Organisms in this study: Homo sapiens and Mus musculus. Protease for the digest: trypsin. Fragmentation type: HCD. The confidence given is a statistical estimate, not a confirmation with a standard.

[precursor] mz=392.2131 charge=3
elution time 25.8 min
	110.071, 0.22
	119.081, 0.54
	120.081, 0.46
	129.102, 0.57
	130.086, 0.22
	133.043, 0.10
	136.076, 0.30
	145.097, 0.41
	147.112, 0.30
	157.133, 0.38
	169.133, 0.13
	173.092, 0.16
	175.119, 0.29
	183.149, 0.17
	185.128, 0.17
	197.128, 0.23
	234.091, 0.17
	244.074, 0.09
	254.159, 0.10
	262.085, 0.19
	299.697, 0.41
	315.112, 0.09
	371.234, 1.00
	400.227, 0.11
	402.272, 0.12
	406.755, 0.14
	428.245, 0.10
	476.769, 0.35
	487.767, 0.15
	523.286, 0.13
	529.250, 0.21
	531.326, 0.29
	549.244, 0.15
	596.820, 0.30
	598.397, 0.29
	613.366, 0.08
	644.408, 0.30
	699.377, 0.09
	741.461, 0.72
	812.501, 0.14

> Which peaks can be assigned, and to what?
129.102	y1-H2O
130.086	y1-NH3
133.043	imm. C(cam)
147.112	y1
234.091	a2
244.074	b2-H2O
262.085	b2
371.234	y6++
406.755	y7++
531.326	y4
644.408	y5
741.461	y6
812.501	y7

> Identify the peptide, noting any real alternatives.
TC(cam)TAPLDRLK
Confidence: confident

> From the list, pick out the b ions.
b2.

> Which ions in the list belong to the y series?
y1, y4, y5, y6 and y7.

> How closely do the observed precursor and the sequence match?
A theoretical m/z of 392.2131 puts the error at -0.1 ppm.

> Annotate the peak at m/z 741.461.
m/z 741.461 is assigned as y6, that is, the last 6 residues (PLDRLK), charge 1+.